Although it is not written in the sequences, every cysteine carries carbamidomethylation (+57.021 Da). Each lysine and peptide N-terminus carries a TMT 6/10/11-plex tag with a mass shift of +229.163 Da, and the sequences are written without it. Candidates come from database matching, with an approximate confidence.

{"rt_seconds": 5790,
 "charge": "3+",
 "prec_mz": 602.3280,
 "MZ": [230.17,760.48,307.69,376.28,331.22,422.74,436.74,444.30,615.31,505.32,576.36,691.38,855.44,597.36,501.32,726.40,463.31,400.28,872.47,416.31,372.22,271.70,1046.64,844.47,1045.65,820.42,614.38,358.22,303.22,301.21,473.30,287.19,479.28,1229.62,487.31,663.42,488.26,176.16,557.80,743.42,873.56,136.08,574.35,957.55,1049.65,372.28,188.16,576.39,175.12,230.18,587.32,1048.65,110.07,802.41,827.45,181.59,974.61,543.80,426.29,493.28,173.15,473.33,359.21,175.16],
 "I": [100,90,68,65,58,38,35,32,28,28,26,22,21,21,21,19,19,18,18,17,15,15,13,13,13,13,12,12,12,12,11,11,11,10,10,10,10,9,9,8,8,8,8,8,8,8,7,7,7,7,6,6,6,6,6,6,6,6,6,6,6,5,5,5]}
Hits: {"RLDEELEDAEK": 0.99}
Modified residues: only the fixed ones | Molecular formula: C71[13C]8H131N17[15N]2O28 | Precursor mass error: +0.1 ppm | Matched intensity: 49% | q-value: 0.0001
Annotated peaks:
ion	m/z
cleaved tag	230.17
b3++	307.69
b4++	372.22
y1	376.28
b5++	436.74
y2-H2O	487.31
b6++	493.28
y2	505.32
b7++	557.80
y3	576.36
b3-NH3	597.36
b3	614.38
b8++	615.31
y4	691.38
b4-NH3	726.40
b4	743.42
y5-H2O	802.41
y5	820.42
a5	844.47
b5-NH3	855.44
b5	872.47
b8	1229.62

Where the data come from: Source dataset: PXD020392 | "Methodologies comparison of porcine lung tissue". In terms of species, the sample is from Sus scrofa domesticus. Sample conditions: material: lung tissue; tmt mix: control and hydrogen sulfide inhalation lung samples; fraction: fraction 4. Digested with trypsin. The spectra come from Orbitrap Fusion Lumos, and fragmentation was by HCD.